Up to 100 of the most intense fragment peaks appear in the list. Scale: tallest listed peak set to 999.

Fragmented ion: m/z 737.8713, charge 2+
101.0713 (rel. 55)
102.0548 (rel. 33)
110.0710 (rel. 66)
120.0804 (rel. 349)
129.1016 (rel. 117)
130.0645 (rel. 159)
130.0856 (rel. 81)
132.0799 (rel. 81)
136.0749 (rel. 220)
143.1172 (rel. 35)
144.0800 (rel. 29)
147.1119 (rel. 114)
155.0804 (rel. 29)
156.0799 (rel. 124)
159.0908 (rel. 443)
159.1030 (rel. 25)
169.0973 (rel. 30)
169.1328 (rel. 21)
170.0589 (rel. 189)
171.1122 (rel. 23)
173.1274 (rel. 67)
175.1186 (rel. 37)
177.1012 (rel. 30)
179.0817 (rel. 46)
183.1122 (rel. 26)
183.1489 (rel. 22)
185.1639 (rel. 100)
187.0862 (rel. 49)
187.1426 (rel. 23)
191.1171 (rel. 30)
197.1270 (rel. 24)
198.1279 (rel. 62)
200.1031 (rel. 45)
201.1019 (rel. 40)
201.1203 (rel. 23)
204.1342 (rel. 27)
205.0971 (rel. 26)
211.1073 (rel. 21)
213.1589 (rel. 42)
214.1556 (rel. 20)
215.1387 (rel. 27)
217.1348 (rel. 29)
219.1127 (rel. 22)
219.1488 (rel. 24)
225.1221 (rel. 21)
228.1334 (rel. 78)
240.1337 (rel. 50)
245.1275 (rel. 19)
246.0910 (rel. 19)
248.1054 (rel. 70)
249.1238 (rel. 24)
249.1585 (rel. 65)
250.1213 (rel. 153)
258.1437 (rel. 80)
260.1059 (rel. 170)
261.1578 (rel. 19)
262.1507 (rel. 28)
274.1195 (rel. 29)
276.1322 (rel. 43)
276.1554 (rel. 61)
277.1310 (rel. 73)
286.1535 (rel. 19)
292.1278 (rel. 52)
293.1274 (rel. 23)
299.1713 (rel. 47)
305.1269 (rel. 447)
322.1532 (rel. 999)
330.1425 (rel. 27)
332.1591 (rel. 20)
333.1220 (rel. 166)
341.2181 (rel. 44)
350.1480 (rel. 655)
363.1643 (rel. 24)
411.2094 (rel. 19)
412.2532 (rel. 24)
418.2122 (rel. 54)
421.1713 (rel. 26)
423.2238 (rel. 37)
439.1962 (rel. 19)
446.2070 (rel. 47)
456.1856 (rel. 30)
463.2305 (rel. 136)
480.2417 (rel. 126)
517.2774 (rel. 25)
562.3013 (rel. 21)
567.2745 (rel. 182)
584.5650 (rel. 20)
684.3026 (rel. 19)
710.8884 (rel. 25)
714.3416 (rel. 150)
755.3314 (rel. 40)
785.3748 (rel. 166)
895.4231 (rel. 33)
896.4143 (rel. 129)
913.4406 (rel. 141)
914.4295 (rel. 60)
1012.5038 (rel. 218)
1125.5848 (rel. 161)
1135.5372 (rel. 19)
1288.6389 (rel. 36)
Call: WYIVQAFSGFEK - near certain
Modified residues: none; Intensity explained: 63%; Bonds covered: 11 of 11; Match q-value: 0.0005; Measured neutral mass: 1473.728 Da; Order taken from the database: none
Assigned peaks: 101.0713 Imm-Q, 102.0548 Imm-E, 120.0804 Imm-F, 129.1016 y1-H2O, 130.0856 y1-NH3, 136.0749 Imm-Y, 147.1119 y1, 159.0908 Imm-W, 177.1012 int. GF-CO, 185.1639 int. IV-CO, 191.1171 int. AF-CO, 200.1031 int. QA, 205.0971 int. GF, 213.1589 int. IV, 219.1127 int. AF, 228.1334 int. VQ, 258.1437 y2-H2O, 274.1195 int. FSG-H2O, 276.1554 y2, 292.1278 int. FSG, 299.1713 int. VQA, 322.1532 a2, 341.2181 int. IVQ, 350.1480 b2, 363.1643 int. AFSG, 412.2532 int. IVQA, 421.1713 int. SGFE, 423.2238 y3, 439.1962 int. FSGF, 463.2305 b3, 480.2417 y4, 562.3013 b4, 567.2745 y5, 714.3416 y6, 785.3748 y7, 895.4231 y8-H2O, 896.4143 y8-NH3, 913.4406 y8, 1012.5038 y9, 1125.5848 y10, 1288.6389 y11

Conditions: Proteins were digested with trypsin. Peptides were fragmented with HCD and the spectra were recorded on Q Exactive.